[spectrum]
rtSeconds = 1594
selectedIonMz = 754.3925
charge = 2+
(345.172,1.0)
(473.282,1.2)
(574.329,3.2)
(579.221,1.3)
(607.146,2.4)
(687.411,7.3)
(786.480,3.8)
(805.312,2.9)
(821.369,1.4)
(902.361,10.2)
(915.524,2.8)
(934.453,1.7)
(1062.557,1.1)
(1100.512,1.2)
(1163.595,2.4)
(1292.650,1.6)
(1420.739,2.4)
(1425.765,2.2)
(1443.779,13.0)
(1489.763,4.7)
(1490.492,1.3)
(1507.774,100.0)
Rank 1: SKETM[+15.9949]EVLTGQIR
Confidence in the match: high
Modified residues: oxidation on M5; Error: -0.5 ppm; Share of listed intensity explained: 77%; Cleavages seen: 9 of 12; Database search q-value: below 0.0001; Residues the ladder does not order: G10-R13
Peaks accounted for:
  1507.774 precursor
  687.411 y6
  786.480 y7
  574.329 y5
  915.524 y8
  1420.739 y12
  1163.595 y10
  934.453 b8
  1292.650 y11
  821.369 b7
  473.282 y4
  1062.557 y9
  345.172 b3

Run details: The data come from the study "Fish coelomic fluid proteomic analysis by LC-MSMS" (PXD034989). Proteins were proteolysed with trypsin. Spectra from timsTOF Pro.